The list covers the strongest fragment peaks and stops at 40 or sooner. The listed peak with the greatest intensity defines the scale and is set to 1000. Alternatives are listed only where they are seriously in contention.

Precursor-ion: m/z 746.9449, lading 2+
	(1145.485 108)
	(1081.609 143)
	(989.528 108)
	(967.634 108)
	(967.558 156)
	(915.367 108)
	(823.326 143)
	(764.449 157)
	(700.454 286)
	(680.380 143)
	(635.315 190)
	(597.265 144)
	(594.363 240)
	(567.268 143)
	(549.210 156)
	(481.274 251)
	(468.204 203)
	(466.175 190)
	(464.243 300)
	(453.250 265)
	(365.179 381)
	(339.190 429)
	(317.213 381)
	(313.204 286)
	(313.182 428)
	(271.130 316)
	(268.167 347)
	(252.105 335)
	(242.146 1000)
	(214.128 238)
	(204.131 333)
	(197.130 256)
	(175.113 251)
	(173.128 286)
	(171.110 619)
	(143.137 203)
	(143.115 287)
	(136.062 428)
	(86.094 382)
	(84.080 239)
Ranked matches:
* AVAAVNGPIAQAILGK	0.90
Modified residues: none | Molecular formula: C67H117N19O19 | Calculated mass: 1491.8773 Da | Mass error: -1.4 ppm | Matched intensity: 33% | Bonds covered: 5 of 15 | Protein match: Enolase (eno, A6TD53) | Position in protein: 67-82 | Species: Klebsiella pneumoniae | Measured neutral mass: 1491.875 Da | Residues the ladder does not order: A1-V2, V5-I13, G15-K16
Ion assignments: 204.131 (y2) | 317.213 (y3) | 171.110 (b2) | 242.146 (b3) | 313.182 (b4) | 143.115 (a2) | 84.080 (Imm-K-NH3) | 86.094 (Imm-L/I)

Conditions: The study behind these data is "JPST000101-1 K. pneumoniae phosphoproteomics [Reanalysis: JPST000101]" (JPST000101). Sample: Klebsiella pneumoniae. Experimental condition: extract: phosphopeptide enrichment. Peptides were generated by digestion with trypsin. Instrument: TripleTOF 5600.